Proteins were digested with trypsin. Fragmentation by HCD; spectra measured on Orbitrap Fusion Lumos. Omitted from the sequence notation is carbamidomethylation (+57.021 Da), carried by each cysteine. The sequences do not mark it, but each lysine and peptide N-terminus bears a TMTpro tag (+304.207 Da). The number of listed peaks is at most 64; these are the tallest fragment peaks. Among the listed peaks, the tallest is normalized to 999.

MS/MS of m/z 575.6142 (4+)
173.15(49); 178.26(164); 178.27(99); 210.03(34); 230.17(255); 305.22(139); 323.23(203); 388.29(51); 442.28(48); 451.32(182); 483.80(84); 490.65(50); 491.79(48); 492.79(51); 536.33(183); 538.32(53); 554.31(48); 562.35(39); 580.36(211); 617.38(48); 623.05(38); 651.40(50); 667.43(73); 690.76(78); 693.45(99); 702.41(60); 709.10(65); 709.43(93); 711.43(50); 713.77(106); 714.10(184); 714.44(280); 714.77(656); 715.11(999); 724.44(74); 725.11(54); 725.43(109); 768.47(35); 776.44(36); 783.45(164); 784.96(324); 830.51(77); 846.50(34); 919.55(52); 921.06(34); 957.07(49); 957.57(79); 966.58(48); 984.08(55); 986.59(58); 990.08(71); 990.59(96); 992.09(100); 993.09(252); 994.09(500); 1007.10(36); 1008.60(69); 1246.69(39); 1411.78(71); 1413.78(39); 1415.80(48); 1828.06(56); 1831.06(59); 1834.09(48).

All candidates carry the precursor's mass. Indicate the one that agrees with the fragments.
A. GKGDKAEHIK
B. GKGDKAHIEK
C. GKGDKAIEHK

B: GKGDKAHIEK. Matched b and y fragment ions: 6 for A, 9 for B and 6 for C.

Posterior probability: 0.99
Interpreted peaks: 305.22 cleaved tag, 442.28 y5-H2O++, 451.32 y1, 483.80 b4++, 490.65 b6+++, 536.33 b7+++, 562.35 y2-H2O, 580.36 y2, 667.43 y6++, 693.45 y3, 830.51 y4, 966.58 b4